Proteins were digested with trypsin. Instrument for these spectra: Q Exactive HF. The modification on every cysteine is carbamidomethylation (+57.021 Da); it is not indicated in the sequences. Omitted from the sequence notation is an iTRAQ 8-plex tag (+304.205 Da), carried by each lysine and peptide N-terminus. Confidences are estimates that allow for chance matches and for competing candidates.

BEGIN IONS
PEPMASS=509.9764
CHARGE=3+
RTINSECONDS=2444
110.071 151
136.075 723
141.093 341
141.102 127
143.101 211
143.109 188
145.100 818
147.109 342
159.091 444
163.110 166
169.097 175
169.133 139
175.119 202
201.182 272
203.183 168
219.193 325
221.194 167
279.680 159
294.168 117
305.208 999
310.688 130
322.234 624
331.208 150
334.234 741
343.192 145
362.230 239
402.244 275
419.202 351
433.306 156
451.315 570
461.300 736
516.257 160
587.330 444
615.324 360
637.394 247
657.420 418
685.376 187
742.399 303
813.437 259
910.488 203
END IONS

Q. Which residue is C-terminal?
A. Lysine, written K.

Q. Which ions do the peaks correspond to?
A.
tag ion 305.208
a1 334.234
b2 461.300
Imm-Y 136.075
y1 451.315
Imm-W 159.091
b4 657.420
y2 637.394
b1 362.230
a2 433.306
y2-17^2+ 310.688

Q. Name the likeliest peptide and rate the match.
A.
* GVPVYAWK - 0.99